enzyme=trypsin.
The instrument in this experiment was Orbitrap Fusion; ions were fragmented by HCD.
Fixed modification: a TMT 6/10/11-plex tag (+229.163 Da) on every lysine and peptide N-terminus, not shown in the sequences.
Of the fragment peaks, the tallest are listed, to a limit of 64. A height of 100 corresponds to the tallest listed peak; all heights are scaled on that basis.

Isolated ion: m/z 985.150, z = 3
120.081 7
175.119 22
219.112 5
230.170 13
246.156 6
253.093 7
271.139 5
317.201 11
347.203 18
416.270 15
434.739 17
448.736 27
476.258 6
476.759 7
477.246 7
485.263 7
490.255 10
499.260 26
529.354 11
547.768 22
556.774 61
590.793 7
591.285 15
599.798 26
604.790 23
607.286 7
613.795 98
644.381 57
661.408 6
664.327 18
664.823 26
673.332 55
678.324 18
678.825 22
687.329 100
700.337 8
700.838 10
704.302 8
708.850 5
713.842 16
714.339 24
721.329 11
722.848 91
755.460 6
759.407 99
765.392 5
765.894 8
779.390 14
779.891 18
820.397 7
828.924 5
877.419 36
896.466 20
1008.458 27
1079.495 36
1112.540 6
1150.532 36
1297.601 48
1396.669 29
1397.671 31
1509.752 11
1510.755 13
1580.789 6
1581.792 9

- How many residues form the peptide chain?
  It contains 25 residues.

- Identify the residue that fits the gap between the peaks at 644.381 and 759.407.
  With a residue mass of 115.027, aspartate (D) matches the gap of 115.026.

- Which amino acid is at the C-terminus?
  Arginine (R)

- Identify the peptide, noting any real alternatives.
  SVLDDHTDNFAIVFAAMGVNMETAR (prob. 99%)

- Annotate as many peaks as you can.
  120.081 is imm. F | 175.119 is y1 | 219.112 is internal FA | 230.170 is intact tag | 246.156 is y2 | 253.093 is internal DH | 271.139 is internal GVN | 317.201 is b1 | 347.203 is y3 | 416.270 is b2 | 448.736 is b6²⁺ | 490.255 is b7-H2O²⁺ | 499.260 is b7²⁺ | 529.354 is b3 | 547.768 is b8-H2O²⁺ | 556.774 is b8²⁺ | 604.790 is b9-H2O²⁺ | 607.286 is y5 | 613.795 is b9²⁺ | 644.381 is b4 | 678.324 is b10-H2O²⁺ | 678.825 is b10-H2O²⁺ M+1 | 687.329 is b10²⁺ | 704.302 is y6-NH3 | 713.842 is b11-H2O²⁺ | 714.339 is b11-NH3²⁺ | 721.329 is y6 | 722.848 is b11²⁺ | 759.407 is b5 | 779.390 is b12²⁺ | 779.891 is b12²⁺ M+1 | 820.397 is y7 | 828.924 is b13²⁺ | 877.419 is y8 | 896.466 is b6 | 1008.458 is y9 | 1079.495 is y10 | 1112.540 is b8 | 1150.532 is y11 | 1297.601 is y12 | 1396.669 is y13 | 1397.671 is y13 M+1 | 1509.752 is y14 | 1510.755 is y14 M+1 | 1580.789 is y15 | 1581.792 is y15 M+1

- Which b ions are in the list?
  b1, b2, b3, b4, b5, b6, b7, b8, b9, b10, b11, b12 and b13.

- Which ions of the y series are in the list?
  y1, y2, y3, y5, y6, y7, y8, y9, y10, y11, y12, y13, y14 and y15.

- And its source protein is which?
  V-type proton ATPase subunit B (Vha55, P31409), residues 198 to 222.

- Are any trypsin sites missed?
  Missed cleavages: none.